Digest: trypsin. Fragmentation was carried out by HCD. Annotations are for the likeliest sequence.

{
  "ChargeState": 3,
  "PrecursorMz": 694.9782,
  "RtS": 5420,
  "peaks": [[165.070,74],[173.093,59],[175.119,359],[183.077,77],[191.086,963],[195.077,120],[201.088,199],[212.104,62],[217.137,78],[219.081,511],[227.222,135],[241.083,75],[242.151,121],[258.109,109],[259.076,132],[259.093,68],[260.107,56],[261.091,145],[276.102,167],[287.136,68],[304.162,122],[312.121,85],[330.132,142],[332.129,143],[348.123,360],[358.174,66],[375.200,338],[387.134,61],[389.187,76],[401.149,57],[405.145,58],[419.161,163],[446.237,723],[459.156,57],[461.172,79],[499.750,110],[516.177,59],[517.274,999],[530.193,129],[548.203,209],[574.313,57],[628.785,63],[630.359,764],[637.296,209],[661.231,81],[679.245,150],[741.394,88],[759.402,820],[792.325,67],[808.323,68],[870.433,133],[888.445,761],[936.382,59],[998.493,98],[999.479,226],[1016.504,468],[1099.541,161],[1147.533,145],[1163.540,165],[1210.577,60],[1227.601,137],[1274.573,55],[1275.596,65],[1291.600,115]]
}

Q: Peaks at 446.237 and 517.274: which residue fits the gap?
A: Subtraction gives 71.037, which matches the residue mass of alanine (A) (71.037).

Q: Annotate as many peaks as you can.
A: 175.119 (y1), 304.162 (y2), 375.200 (y3), 446.237 (y4), 517.274 (y5), 630.359 (y6), 759.402 (y7), 888.445 (y8), 1016.504 (y9), 1163.540 (y10), 1291.600 (y11), 219.081 (b2), 348.123 (b3), 419.161 (b4), 548.203 (b5), 679.245 (b6), 792.325 (b7), 287.136 (y2-NH3), 358.174 (y3-NH3), 741.394 (y7-H2O), 870.433 (y8-H2O), 998.493 (y9-H2O), 999.479 (y9-NH3), 499.750 (y9-H2O²⁺), 1099.541 (y10-CH4SO), 1227.601 (y11-CH4SO), 1274.573 (y11-NH3), 637.296 (y11-H2O²⁺), 401.149 (b4-H2O), 530.193 (b5-H2O), 661.231 (b6-H2O), 191.086 (a2), 173.093 (int(EA-CO)), 183.077 (int(EA-H2O)), 201.088 (int(EA)), 241.083 (int(EE-H2O)), 242.151 (int(IQ)), 258.109 (int(QE)), 259.093 (int(EE)), 261.091 (int(ME)), 276.102 (int(QM(ox))), 312.121 (int(EAE-H2O)), 330.132 (int(EAE)), 332.129 (int(MEA)), 387.134 (int(M(ox)QE-H2O)), 389.187 (int(IQM(ox))), 405.145 (int(M(ox)QE)), 461.172 (int(MEAE))

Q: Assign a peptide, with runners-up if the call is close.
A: SMEAEMIQM(ox)QEELAAAER (near certain)

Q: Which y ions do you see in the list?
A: y1, y2, y3, y4, y5, y6, y7, y8, y9, y10 and y11.